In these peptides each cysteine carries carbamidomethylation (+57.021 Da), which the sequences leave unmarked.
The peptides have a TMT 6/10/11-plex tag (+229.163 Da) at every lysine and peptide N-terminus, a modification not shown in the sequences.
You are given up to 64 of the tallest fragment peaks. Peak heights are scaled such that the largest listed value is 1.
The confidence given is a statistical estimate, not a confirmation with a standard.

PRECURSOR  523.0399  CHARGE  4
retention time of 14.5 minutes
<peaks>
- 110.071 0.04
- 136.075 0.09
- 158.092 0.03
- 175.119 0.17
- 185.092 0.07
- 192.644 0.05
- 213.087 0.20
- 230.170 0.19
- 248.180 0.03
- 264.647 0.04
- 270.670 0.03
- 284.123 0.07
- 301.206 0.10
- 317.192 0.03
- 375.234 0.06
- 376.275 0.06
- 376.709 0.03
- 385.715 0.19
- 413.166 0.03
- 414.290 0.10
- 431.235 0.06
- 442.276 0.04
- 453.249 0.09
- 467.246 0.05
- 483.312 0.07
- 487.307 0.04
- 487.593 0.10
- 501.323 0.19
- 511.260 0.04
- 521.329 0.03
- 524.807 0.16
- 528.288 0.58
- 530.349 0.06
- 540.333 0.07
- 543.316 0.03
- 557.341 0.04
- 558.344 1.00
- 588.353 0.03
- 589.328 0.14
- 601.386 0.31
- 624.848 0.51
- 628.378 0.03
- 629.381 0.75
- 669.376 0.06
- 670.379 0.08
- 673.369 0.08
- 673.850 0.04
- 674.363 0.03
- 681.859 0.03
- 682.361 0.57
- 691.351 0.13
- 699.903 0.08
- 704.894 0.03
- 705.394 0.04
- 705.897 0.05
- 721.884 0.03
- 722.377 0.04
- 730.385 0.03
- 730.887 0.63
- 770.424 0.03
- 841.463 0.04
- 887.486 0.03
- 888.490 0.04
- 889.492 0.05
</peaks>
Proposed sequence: ALSGAPDAEKYPNAAR
Posterior probability: 99%
Chemical formula: C86[13C]8H151N23[15N]2O28
Error: -3.1 ppm
Share of listed intensity explained: 85%
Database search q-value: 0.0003
Source protein: Elongation factor 1-beta (CTHT_0047780, G0SAU1)
Organism: Chaetomium thermophilum
Neutral mass: 2088.130 Da
Marked peaks:
<peaks>
- 110.071 0.04 (?)
- 136.075 0.09 (immonium Y)
- 158.092 0.03 (y1-NH3)
- 175.119 0.17 (y1)
- 185.092 0.07 (int. PD-CO)
- 192.644 0.05 (?)
- 213.087 0.20 (int. PD)
- 230.170 0.19 (cleaved tag)
- 248.180 0.03 (?)
- 264.647 0.04 (y5 2+)
- 270.670 0.03 (?)
- 284.123 0.07 (int. APD)
- 301.206 0.10 (b1)
- 317.192 0.03 (y3)
- 375.234 0.06 (?)
- 376.275 0.06 (?)
- 376.709 0.03 (?)
- 385.715 0.19 (?)
- 413.166 0.03 (int. PDAE)
- 414.290 0.10 (b2)
- 431.235 0.06 (y4)
- 442.276 0.04 (?)
- 453.249 0.09 (?)
- 467.246 0.05 (?)
- 483.312 0.07 (b3-H2O)
- 487.307 0.04 (int. EK)
- 487.593 0.10 (y11 3+)
- 501.323 0.19 (b3)
- 511.260 0.04 (y5-NH3)
- 521.329 0.03 (int. KY)
- 524.807 0.16 (y7 2+)
- 528.288 0.58 (y5)
- 530.349 0.06 (a4)
- 540.333 0.07 (b4-H2O)
- 543.316 0.03 (?)
- 557.341 0.04 (?)
- 558.344 1.00 (b4)
- 588.353 0.03 (?)
- 589.328 0.14 (y8 2+)
- 601.386 0.31 (a5)
- 624.848 0.51 (y9 2+)
- 628.378 0.03 (?)
- 629.381 0.75 (b5)
- 669.376 0.06 (?)
- 670.379 0.08 (?)
- 673.369 0.08 (int. DAEK)
- 673.850 0.04 (y10-NH3 2+)
- 674.363 0.03 (?)
- 681.859 0.03 (?)
- 682.361 0.57 (y10 2+)
- 691.351 0.13 (y6)
- 699.903 0.08 (b10 2+)
- 704.894 0.03 (?)
- 705.394 0.04 (?)
- 705.897 0.05 (?)
- 721.884 0.03 (y11-H2O 2+)
- 722.377 0.04 (y11-NH3 2+)
- 730.385 0.03 (?)
- 730.887 0.63 (y11 2+)
- 770.424 0.03 (int. PDAEK)
- 841.463 0.04 (b7)
- 887.486 0.03 (?)
- 888.490 0.04 (?)
- 889.492 0.05 (?)
</peaks>

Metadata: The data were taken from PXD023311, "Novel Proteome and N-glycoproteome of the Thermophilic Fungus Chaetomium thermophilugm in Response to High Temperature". This one is from Thermochaetoides thermophila. Conditions of this sample: strain: CGMCC 3.17990; material: mycelium; medium: CCM medium; time: 3 days growth; temperature: 30, 50 and 55 °C mixed in one TMT set; fraction: 4. The protease here was trypsin. The instrument in this experiment was Q Exactive Plus; ions were fragmented by HCD.